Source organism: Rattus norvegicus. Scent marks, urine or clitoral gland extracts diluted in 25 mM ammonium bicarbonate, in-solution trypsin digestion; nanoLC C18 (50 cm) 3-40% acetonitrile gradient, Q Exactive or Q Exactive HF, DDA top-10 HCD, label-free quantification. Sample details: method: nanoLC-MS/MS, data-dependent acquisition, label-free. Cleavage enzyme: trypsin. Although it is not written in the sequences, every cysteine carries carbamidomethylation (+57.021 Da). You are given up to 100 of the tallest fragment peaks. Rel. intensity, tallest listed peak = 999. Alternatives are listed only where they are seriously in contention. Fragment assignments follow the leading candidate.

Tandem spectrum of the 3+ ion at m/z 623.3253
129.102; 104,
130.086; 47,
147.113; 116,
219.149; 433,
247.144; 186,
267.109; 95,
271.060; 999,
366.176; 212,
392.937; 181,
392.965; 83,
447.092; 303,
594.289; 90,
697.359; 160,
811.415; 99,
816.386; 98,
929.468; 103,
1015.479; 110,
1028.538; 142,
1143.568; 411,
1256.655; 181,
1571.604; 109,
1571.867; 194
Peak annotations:
129.102 y1-H2O
130.086 y1-NH3
147.113 y1
219.149 a2
247.144 b2
267.109 int EH
366.176 int VEH
697.359 y12++
811.415 y14++
816.386 y7
929.468 y8
1028.538 y9
1143.568 y10
1256.655 y11
Assignment: VFVEHIDVLENSLGFK + a sodium ion in place of a proton (+21.982 Da) (site open) (90%)
Neutral mass: 1866.954 Da